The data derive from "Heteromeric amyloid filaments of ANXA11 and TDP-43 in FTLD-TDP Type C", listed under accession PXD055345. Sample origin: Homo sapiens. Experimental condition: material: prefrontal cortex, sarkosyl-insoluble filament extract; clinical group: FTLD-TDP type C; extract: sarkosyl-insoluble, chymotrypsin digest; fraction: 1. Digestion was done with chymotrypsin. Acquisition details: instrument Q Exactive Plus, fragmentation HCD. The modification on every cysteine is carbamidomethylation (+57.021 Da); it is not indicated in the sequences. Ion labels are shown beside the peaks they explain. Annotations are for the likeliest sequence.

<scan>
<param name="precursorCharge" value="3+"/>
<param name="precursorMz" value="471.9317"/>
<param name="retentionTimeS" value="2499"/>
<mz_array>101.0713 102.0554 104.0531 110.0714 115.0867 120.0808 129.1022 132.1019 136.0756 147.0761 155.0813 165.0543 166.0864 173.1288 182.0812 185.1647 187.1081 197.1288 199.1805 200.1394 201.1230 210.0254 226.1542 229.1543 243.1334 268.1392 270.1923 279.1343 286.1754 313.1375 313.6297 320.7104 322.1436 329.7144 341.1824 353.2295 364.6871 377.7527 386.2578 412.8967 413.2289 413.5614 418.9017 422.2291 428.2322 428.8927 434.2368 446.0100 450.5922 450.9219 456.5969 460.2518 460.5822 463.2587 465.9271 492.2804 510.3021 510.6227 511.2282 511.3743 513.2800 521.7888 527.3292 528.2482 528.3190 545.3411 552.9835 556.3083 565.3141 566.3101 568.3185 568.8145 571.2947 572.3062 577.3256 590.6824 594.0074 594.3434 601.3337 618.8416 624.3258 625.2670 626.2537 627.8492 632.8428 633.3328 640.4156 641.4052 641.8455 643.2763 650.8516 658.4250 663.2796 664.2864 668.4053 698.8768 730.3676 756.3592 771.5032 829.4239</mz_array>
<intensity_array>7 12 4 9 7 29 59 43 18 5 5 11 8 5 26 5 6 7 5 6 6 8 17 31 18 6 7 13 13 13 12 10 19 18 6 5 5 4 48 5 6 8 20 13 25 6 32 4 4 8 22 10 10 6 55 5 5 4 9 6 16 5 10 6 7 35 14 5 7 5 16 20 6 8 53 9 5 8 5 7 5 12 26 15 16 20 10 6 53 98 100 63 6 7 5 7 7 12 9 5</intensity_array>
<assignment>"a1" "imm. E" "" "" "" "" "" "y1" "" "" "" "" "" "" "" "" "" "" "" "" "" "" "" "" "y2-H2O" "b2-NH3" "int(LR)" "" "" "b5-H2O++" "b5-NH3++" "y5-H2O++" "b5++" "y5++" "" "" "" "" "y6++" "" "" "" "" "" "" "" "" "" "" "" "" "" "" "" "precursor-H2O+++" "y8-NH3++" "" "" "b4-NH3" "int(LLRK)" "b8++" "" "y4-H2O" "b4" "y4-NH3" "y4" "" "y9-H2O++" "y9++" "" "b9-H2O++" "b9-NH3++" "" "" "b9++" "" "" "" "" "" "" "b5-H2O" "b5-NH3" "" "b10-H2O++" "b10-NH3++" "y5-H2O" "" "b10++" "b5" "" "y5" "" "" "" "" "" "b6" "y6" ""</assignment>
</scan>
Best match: QRENDLLRKEL, high
Molecular formula: C59H104N20O20
Mass error: -0.2 ppm
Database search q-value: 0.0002
Organism: Homo sapiens
Precursor neutral mass: 1412.773 Da